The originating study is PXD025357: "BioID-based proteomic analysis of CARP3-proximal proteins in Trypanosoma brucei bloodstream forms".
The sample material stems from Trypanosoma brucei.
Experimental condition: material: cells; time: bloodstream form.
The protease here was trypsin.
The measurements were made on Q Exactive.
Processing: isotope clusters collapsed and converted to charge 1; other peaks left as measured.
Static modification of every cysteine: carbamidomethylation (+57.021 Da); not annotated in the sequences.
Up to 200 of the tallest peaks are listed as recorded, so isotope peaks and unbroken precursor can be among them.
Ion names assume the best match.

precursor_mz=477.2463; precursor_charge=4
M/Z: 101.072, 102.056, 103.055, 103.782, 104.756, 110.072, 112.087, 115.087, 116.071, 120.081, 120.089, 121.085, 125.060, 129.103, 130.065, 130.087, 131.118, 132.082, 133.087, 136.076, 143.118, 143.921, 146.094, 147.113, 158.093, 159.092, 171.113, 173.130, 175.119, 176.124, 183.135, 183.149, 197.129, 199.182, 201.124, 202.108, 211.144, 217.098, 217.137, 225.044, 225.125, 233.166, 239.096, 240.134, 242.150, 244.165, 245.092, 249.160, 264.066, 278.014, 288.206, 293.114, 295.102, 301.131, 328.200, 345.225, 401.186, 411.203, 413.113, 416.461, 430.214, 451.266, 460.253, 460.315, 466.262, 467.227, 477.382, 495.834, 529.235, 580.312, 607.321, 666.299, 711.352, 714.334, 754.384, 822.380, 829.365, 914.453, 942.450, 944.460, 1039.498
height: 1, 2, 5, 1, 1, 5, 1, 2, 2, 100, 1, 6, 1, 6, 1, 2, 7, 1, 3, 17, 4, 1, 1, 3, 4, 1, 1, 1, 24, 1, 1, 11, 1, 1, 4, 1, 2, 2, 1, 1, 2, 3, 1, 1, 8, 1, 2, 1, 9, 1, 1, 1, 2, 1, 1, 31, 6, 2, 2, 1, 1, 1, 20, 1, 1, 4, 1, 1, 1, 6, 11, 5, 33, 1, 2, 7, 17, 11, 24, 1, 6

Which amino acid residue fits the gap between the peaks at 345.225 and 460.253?
Taking the difference yields 115.028, in agreement with aspartate (D), residue mass 115.027.

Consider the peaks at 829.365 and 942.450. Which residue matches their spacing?
Subtraction gives 113.085, which matches the residue mass of leucine or isoleucine (L/I) (113.084).

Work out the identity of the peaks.
175.119 -> y1 | 288.206 -> y2 | 345.225 -> y3 | 460.253 -> y4 | 607.321 -> y5 | 754.384 -> y6 | 666.299 -> b5 | 829.365 -> b6 | 942.450 -> b7 | 1039.498 -> b8 | 158.093 -> y1-17 | 328.200 -> y3-17 | 201.124 -> a2 | 914.453 -> a7 | 143.118 -> internal GI-28 | 171.113 -> internal GI | 183.149 -> internal LP-28 | 211.144 -> internal LP | 301.131 -> internal YH | 110.072 -> immonium H | 112.087 -> immonium R-17 | 120.081 -> immonium F | 136.076 -> immonium Y | 121.085 -> immonium F 13C | 176.124 -> y1 13C

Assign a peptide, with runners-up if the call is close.
LDYHHYLPIFFDGIR
Certainty: 0.99

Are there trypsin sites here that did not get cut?
Missed cleavages: none.

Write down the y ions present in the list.
y1, y2, y3, y4, y5 and y6.